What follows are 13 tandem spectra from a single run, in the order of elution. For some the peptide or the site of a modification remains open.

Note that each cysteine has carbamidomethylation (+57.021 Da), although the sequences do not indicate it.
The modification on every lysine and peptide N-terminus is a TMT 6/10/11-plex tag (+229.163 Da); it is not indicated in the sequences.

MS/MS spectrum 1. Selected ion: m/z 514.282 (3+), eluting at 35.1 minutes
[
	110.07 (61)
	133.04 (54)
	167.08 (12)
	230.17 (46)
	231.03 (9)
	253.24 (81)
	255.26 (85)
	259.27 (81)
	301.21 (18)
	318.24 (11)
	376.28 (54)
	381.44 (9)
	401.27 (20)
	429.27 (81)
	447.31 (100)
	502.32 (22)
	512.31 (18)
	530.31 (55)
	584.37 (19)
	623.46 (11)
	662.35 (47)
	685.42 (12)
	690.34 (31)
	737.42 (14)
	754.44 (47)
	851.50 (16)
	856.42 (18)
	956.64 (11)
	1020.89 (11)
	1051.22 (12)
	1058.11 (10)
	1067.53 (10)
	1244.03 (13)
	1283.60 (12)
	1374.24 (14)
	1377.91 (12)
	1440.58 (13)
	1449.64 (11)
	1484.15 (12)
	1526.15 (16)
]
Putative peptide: AQTCPS(-18.01)THAK
Confidence: strong
Backbone bonds with an ion: 9 of 9
Observed mass: 1539.824 Da
Ion assignments: 376.28 [y1], 447.31 [y2], 584.37 [y3], 685.42 [y4], 754.44 [y5], 851.50 [y6], 301.21 [b1], 429.27 [b2], 530.31 [b3], 690.34 [b4], 856.42 [b6], 737.42 [y5-NH3], 512.31 [b3-H2O], 401.27 [a2], 502.32 [a3], 662.35 [a4], 167.08 [PS(-18.01) internal], 110.07 [Imm-H], 133.04 [Imm-C(cam)], 230.17 [whole tag]

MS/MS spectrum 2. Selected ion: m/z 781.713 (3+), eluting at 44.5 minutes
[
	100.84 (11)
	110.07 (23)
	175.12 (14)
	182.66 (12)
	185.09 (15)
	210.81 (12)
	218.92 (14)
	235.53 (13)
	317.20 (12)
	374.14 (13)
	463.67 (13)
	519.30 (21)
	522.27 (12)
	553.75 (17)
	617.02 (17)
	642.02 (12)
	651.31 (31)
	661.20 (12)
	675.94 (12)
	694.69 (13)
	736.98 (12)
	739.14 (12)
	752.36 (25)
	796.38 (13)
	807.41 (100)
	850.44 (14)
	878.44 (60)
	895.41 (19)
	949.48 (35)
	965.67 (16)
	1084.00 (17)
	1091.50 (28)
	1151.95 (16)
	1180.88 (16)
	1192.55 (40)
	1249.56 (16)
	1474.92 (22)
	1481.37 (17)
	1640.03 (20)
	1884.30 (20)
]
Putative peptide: STTSSGGAATTTTTHTT(-18.01)YETR
Confidence: weak
Alternative assignments: STTSSGGAATTTTTHTTYET(-18.01)R [weak]
These differ only in where the modification sits.
Observed mass: 2342.117 Da
Ion assignments for the leading candidate: 175.12 [y1], 651.31 [y5], 752.36 [y6], 1091.50 [y9], 1192.55 [y10], 317.20 [b1], 519.30 [b3], 807.41 [b7], 878.44 [b8], 949.48 [b9], 796.38 [b15 2+], 850.44 [a8], 185.09 [TT(-18.01) internal], 110.07 [Imm-H]

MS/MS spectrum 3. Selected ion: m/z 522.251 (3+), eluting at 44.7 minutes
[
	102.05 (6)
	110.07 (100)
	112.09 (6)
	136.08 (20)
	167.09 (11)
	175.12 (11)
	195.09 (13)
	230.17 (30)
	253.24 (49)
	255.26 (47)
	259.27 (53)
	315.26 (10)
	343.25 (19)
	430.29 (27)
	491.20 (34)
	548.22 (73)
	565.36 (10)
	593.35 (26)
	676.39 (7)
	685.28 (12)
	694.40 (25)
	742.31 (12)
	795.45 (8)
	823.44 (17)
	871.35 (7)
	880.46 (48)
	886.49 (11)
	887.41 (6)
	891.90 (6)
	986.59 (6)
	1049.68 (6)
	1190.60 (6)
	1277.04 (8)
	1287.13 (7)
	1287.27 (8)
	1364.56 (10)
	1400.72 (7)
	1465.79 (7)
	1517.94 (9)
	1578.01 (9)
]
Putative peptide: ISYTEGHGS(-18.01)SCR
Confidence: weak
Alternative assignments: ISYTEGHGSS(-18.01)CR [weak]
These differ only in where the modification sits.
Observed mass: 1563.731 Da
Ion assignments for the leading candidate: 175.12 [y1], 491.20 [y4], 548.22 [y5], 685.28 [y6], 742.31 [y7], 871.35 [y8], 343.25 [b1], 430.29 [b2], 593.35 [b3], 694.40 [b4], 823.44 [b5], 880.46 [b6], 676.39 [b4-H2O], 315.26 [a1], 565.36 [a3], 795.45 [a5], 167.09 [GH-CO internal], 195.09 [GH internal], 102.05 [Imm-E], 110.07 [Imm-H], 112.09 [Imm-R-NH3], 136.08 [Imm-Y], 230.17 [whole tag]

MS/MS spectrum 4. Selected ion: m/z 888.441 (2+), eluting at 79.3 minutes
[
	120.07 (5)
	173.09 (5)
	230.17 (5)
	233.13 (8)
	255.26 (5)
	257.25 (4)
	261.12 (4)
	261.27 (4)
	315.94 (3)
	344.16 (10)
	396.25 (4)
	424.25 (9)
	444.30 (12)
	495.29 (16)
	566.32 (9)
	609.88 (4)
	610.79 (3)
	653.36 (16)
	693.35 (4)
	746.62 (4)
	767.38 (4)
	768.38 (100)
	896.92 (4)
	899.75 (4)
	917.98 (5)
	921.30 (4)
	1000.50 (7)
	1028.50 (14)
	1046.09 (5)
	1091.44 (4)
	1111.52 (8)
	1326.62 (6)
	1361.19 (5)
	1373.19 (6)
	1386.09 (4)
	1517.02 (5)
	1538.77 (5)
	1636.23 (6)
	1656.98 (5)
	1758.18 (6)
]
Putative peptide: GHAASDPYTAGSLQAT
Confidence: strong
Backbone bonds with an ion: 7 of 15
Observed mass: 1774.867 Da
Ion assignments: 120.07 [y1], 424.25 [b2], 495.29 [b3], 566.32 [b4], 653.36 [b5], 768.38 [b6], 1028.50 [b8], 173.09 [y2-H2O], 1111.52 [b9-H2O], 1326.62 [b12-H2O], 396.25 [a2], 1000.50 [a8], 233.13 [PY-CO internal], 261.12 [PY internal], 230.17 [whole tag]

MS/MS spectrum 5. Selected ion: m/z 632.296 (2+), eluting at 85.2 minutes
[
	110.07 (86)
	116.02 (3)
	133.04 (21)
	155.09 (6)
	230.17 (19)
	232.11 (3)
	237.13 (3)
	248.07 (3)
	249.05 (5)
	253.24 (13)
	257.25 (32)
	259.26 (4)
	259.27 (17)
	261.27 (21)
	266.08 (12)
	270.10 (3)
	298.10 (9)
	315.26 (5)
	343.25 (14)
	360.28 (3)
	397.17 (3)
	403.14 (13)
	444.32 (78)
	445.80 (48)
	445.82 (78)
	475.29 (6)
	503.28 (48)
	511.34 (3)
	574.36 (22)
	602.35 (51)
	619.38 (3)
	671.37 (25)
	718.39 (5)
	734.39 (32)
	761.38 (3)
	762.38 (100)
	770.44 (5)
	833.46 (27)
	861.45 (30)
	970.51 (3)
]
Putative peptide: LCVCVHCS
Confidence: very strong
Backbone bonds with an ion: 6 of 7
Observed mass: 1262.577 Da
Ion assignments: 266.08 [y2], 403.14 [y3], 343.25 [b1], 503.28 [b2], 602.35 [b3], 762.38 [b4], 861.45 [b5], 248.07 [y2-H2O], 315.26 [a1], 475.29 [a2], 574.36 [a3], 734.39 [a4], 833.46 [a5], 237.13 [VH internal], 270.10 [HC-CO internal], 298.10 [HC internal], 397.17 [CVH internal], 110.07 [Imm-H], 133.04 [Imm-C(cam)], 230.17 [whole tag]

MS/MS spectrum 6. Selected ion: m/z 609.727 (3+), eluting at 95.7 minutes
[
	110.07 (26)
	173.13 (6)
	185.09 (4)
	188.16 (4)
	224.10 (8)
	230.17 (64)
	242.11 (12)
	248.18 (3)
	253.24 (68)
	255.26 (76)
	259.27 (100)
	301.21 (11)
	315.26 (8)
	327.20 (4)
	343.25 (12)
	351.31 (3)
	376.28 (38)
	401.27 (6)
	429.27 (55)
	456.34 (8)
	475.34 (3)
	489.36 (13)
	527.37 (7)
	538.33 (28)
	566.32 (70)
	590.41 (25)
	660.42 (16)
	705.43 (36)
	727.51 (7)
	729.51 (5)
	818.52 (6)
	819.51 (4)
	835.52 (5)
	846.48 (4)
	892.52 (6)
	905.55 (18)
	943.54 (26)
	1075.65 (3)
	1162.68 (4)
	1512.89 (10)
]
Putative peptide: ILAKPAN(+0.98)GQVK
Confidence: strong
Backbone bonds with an ion: 8 of 10
Observed mass: 1826.159 Da
Ion assignments: 376.28 [y1], 475.34 [y2], 660.42 [y4], 846.48 [y6], 943.54 [y7], 343.25 [b1], 456.34 [b2], 527.37 [b3], 315.26 [a1], 230.17 [whole tag]

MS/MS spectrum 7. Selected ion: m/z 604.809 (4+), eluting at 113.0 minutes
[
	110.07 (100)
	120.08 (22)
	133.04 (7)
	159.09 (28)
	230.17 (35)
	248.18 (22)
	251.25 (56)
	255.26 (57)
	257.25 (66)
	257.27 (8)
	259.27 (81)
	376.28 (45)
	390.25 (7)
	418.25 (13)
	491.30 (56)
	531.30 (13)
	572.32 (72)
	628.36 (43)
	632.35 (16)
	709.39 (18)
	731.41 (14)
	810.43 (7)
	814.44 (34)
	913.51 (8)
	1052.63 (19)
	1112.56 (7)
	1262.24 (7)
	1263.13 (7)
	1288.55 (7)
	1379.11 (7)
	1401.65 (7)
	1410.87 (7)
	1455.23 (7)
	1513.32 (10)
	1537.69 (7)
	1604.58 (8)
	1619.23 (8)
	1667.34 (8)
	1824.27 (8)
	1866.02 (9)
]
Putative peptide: STPGHTN(+0.98)GCLTFVWHDK
Confidence: strong
Backbone bonds with an ion: 9 of 16
Observed mass: 2415.207 Da
Ion assignments: 376.28 [y1], 491.30 [y2], 628.36 [y3], 814.44 [y4], 913.51 [y5], 418.25 [b2], 572.32 [b4], 709.39 [b5], 810.43 [b6], 390.25 [a2], 110.07 [Imm-H], 120.08 [Imm-F], 133.04 [Imm-C(cam)], 159.09 [Imm-W], 230.17 [whole tag]

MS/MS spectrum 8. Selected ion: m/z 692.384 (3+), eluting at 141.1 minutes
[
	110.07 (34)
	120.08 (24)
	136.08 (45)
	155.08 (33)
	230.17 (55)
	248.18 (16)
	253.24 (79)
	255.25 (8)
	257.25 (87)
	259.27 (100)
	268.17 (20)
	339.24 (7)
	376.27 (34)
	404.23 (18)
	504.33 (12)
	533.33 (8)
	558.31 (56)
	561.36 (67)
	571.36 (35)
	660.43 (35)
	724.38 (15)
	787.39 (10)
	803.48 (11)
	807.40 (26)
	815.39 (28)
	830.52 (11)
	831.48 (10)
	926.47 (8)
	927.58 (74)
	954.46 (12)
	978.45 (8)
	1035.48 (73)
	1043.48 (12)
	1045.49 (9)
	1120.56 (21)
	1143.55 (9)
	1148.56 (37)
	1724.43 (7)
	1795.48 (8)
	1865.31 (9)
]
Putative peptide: SSPGPCYGLPGLVGQK
Confidence: very strong
Backbone bonds with an ion: 11 of 15
Observed mass: 2074.130 Da
Ion assignments: 376.27 [y1], 504.33 [y2], 561.36 [y3], 660.43 [y4], 830.52 [y6], 927.58 [y7], 404.23 [b2], 558.31 [b4], 815.39 [b6], 978.45 [b7], 1035.48 [b8], 1148.56 [b9], 1120.56 [a9], 155.08 [PG internal], 268.17 [GLP internal], 136.08 [Imm-Y], 230.17 [whole tag]

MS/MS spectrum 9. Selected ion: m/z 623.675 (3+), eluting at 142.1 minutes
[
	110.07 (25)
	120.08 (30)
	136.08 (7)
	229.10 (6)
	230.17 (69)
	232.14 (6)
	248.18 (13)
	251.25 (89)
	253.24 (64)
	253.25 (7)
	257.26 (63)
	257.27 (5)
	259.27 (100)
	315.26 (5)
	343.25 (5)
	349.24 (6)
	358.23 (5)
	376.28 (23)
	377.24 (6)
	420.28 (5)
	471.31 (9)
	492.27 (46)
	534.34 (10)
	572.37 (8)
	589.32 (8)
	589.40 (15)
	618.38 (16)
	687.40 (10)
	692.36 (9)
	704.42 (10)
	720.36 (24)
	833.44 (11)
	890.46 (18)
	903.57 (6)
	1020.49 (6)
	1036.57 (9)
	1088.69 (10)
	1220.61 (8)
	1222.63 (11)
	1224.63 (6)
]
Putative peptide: FDPMLGFQN(+0.98)GRK
Confidence: very strong
Backbone bonds with an ion: 9 of 11
Observed mass: 1868.003 Da
Ion assignments: 376.28 [y1], 589.40 [y3], 704.42 [y4], 1036.57 [y7], 377.24 [b1], 492.27 [b2], 589.32 [b3], 720.36 [b4], 833.44 [b5], 890.46 [b6], 572.37 [y3-NH3], 687.40 [y4-NH3], 349.24 [a1], 692.36 [a4], 120.08 [Imm-F], 230.17 [whole tag]

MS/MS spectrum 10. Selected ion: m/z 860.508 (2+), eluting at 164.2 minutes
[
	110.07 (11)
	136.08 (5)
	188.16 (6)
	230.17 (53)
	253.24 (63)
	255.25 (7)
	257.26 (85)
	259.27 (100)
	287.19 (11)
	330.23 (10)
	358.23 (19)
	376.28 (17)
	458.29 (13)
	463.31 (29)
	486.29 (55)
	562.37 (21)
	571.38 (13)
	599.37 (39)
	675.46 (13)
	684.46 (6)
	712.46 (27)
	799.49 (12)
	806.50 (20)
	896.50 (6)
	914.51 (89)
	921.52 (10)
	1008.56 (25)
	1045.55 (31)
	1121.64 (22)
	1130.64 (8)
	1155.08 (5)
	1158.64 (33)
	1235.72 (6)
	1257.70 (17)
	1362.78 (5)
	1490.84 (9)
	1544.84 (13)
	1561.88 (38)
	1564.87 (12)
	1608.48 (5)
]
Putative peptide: GAQLLSDMIVSK
Confidence: very strong
Backbone bonds with an ion: 11 of 11
Observed mass: 1719.001 Da
Ion assignments: 376.28 [y1], 463.31 [y2], 562.37 [y3], 675.46 [y4], 806.50 [y5], 921.52 [y6], 1008.56 [y7], 1121.64 [y8], 1362.78 [y10], 287.19 [b1], 358.23 [b2], 486.29 [b3], 599.37 [b4], 712.46 [b5], 799.49 [b6], 914.51 [b7], 1045.55 [b8], 1158.64 [b9], 1257.70 [b10], 896.50 [b7-H2O], 330.23 [a2], 458.29 [a3], 571.38 [a4], 684.46 [a5], 1130.64 [a9], 230.17 [whole tag]

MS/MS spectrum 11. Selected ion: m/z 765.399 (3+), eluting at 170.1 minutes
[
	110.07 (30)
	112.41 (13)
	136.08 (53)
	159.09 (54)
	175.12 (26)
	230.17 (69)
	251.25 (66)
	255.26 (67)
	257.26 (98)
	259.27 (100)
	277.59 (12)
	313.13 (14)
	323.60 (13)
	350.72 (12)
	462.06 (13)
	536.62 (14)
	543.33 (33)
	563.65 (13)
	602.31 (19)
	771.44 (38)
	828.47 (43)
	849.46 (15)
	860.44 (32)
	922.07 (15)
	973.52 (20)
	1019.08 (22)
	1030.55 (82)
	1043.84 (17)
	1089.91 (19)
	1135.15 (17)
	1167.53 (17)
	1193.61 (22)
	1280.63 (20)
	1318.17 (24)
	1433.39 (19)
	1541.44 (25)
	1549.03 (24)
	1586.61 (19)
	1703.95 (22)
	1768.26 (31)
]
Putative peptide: VVDLN(+0.98)GWSYGIYNHISAR
Confidence: moderate
Observed mass: 2293.175 Da
Ion assignments: 175.12 [y1], 860.44 [y7], 973.52 [y8], 1030.55 [y9], 1193.61 [y10], 1280.63 [y11], 543.33 [b3], 771.44 [b5], 828.47 [b6], 110.07 [Imm-H], 136.08 [Imm-Y], 159.09 [Imm-W], 230.17 [whole tag]

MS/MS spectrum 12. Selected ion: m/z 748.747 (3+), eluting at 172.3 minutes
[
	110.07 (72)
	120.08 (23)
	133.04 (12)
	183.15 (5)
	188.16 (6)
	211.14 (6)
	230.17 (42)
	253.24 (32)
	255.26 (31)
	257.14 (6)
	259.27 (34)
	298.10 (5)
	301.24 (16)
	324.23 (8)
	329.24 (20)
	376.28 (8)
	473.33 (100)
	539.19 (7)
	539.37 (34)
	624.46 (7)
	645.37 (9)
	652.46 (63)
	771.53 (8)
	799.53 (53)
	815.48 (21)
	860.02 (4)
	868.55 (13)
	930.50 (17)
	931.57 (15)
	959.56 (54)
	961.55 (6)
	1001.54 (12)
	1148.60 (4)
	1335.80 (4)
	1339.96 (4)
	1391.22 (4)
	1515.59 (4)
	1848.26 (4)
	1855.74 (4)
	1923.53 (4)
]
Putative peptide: VPLIFCHFAN(+0.98)GIGDPK
Confidence: very strong
Backbone bonds with an ion: 11 of 15
Observed mass: 2243.219 Da
Ion assignments: 376.28 [y1], 473.33 [y2], 645.37 [y4], 815.48 [y6], 930.50 [y7], 1001.54 [y8], 329.24 [b1], 539.37 [b3], 652.46 [b4], 799.53 [b5], 959.56 [b6], 301.24 [a1], 624.46 [a4], 771.53 [a5], 931.57 [a6], 183.15 [PL-CO internal], 211.14 [PL internal], 298.10 [CH internal], 324.23 [PLI internal], 110.07 [Imm-H], 120.08 [Imm-F], 133.04 [Imm-C(cam)], 230.17 [whole tag]

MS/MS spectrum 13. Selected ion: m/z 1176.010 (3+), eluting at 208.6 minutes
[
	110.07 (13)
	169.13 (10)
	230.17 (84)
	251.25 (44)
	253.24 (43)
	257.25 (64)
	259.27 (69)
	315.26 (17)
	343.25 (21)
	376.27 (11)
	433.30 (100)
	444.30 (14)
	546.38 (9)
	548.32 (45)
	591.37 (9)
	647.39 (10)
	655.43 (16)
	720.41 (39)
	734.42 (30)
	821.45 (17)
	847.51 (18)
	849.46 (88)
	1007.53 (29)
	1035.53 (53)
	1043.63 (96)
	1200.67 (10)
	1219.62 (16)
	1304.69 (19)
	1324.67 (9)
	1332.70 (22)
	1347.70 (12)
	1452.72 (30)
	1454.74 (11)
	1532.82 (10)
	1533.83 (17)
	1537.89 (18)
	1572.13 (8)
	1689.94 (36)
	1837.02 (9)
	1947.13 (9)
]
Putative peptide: ITFEEWPSIKPTTPLGQVPVLSVN(+0.98)GK
Confidence: very strong
Backbone bonds with an ion: 15 of 25
Observed mass: 3525.008 Da
Ion assignments: 376.27 [y1], 433.30 [y2], 548.32 [y3], 647.39 [y4], 734.42 [y5], 847.51 [y6], 1043.63 [y8], 343.25 [b1], 444.30 [b2], 591.37 [b3], 720.41 [b4], 849.46 [b5], 1035.53 [b6], 1219.62 [b8], 1332.70 [b9], 315.26 [a1], 1007.53 [a6], 655.43 [PSIK internal], 230.17 [whole tag]

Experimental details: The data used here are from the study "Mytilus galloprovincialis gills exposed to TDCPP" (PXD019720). The specimen is from Mytilus galloprovincialis. For digestion, trypsin was used. Run on LTQ Orbitrap Elite.